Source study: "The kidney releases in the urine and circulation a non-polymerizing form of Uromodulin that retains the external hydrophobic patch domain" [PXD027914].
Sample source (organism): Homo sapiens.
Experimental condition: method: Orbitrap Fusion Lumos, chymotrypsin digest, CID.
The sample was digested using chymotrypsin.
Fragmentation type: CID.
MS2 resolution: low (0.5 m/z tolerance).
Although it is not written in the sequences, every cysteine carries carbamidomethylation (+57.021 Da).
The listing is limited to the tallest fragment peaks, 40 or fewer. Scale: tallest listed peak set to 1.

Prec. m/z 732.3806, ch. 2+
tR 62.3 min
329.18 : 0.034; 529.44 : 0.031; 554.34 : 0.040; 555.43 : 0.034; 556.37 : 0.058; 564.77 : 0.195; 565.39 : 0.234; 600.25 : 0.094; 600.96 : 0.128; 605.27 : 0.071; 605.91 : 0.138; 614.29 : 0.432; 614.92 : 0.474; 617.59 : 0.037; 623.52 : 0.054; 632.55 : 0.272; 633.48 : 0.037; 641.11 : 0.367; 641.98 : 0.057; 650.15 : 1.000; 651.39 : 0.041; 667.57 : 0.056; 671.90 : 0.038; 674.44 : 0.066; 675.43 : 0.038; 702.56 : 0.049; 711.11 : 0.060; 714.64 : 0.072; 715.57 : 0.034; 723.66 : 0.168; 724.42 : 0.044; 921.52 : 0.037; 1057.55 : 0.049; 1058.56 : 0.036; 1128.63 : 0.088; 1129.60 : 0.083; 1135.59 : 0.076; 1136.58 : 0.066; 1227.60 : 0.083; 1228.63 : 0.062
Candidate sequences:
#1 TVQPKPDYGAAVAF (confidence 0.99)
Formula: C68H102N16O20
Calculated mass: 1462.7456 Da
Error: +0.7 ppm
From protein: Aminoacylase-1 (ACY1, Q03154)
Observed mass: 1462.747 Da
Specificity: one end was not made by the enzyme
Order not fixed by the main ion series: T1-V2, P4-K5, P6-A10
Peak assignments: 329.18: b(3), 554.34: b(5), 564.77: b(11)++, 614.29: b(12)++, 632.55: y(12)++, 641.11: b(13)-H2O++, 650.15: b(13)++, 723.66: prec-H2O++, 1057.55: b(10), 1058.56: b(10) M+1, 1128.63: b(11), 1135.59: y(11), 1136.58: y(11) M+1, 1227.60: b(12), 1228.63: b(12) M+1